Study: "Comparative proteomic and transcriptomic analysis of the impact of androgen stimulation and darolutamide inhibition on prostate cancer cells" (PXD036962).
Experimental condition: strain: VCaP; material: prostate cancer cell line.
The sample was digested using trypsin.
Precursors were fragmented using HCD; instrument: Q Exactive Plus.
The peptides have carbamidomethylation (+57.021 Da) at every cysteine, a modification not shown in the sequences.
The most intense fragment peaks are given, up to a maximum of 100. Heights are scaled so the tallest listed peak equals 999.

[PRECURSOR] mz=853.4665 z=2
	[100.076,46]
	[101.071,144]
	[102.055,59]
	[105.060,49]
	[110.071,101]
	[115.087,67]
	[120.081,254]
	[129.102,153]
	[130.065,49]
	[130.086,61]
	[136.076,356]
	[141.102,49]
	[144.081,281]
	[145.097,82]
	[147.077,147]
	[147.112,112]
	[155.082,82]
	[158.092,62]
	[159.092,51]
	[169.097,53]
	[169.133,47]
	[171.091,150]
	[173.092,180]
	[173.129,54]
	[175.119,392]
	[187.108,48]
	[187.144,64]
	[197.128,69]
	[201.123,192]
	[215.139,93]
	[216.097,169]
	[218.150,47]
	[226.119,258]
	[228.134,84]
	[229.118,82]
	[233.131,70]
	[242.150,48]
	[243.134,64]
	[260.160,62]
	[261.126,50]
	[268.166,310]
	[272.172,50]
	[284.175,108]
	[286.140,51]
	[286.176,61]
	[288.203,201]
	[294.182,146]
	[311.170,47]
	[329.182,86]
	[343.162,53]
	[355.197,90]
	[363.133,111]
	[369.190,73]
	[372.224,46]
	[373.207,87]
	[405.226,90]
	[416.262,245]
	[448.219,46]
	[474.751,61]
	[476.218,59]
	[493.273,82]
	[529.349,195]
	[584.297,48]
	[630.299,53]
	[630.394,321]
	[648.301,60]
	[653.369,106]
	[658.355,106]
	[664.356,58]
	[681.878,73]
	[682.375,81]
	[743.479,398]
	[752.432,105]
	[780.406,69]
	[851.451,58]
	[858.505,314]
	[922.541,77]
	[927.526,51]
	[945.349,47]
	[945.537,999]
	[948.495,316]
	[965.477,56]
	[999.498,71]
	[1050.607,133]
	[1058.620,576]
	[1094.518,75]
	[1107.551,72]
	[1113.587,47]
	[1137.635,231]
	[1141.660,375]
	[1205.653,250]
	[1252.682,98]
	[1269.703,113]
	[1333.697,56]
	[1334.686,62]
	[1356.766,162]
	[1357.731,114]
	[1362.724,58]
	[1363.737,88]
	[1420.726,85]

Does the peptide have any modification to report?
Yes, specifically oxidation on M6.

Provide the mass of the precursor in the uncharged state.
1704.918 Da, from (m/z − 1.00728) × 2.

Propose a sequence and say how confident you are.
ATLSQM[Oxidation]LSDLTLQLR, 90%

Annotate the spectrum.
101.071 immonium Q, 145.097 a2, 155.082 b2-H2O, 158.092 y1-NH3, 173.092 b2, 173.129 int(LS-CO), 175.119 y1, 187.144 int(TL-CO), 197.128 int(TL-H2O), 201.123 int(LS), 215.139 int(TL), 216.097 int(SQ), 229.118 int(DL), 233.131 int(M[Oxidation]L-CO), 242.150 int(LQ), 261.126 int(M[Oxidation]L), 268.166 b3-H2O, 286.176 b3, 288.203 y2, 311.170 int(LSQ-H2O), 329.182 int(LSQ), 355.197 b4-H2O, 363.133 int(SQM[Oxidation]), 373.207 b4, 416.262 y3, 476.218 int(LSQM[Oxidation]), 529.349 y4, 630.299 b6-H2O, 630.394 y5, 648.301 b6, 658.355 y11-H2O(2+), 743.479 y6, 858.505 y7, 927.526 y8-H2O, 945.537 y8, 1058.620 y9, 1141.660 y10-CH4SO, 1205.653 y10

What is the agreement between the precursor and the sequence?
Theory gives m/z 853.4613; the error is then +6.1 ppm.